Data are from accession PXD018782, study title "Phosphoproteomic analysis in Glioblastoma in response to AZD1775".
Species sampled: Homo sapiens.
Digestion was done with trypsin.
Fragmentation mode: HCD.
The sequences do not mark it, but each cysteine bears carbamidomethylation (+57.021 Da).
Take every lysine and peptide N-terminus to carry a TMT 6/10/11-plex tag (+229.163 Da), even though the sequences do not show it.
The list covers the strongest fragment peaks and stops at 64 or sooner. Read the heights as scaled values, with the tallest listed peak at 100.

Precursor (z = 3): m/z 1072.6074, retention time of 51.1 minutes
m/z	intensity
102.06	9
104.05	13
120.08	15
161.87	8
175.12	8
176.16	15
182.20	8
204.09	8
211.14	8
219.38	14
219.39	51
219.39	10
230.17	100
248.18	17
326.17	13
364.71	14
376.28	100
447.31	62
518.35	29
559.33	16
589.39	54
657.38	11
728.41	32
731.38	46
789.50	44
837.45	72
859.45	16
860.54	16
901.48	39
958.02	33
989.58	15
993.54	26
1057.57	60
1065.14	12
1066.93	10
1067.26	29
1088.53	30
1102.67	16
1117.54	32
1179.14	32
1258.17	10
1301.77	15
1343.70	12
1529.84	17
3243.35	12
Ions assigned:
- y1 +K, 376.28
- y2 +A, 447.31
- y3 +A, 518.35
- y4 +A, 589.39
- y6 +SL, 789.50
- y7 +A, 860.54
- y8 +E, 989.58
- y9 +L, 1102.67
- y11 +AQ, 1301.77
- b3 +SLE, 559.33
- b5 +GD, 731.38
- b8 +LED, 1088.53
- b11(2+) +LKD, 837.45
- b12(2+) +Q, 901.48
- b13(2+) +I, 958.02
- b14(2+) +A, 993.54
- b15(2+) +Q, 1057.57
- precursor-NH3(3+), 1066.93
- imm E, 102.06
- cleaved tag, 230.17
- precursor-NH3(3+) iso1, 1067.26
Candidates: {"SLEGDLEDLKDQIAQLEASLAAAK": 0.99}
PTMs: only the fixed ones
Formula: C132[13C]12H242N31[15N]3O47
Cleavages seen: 15 of 23
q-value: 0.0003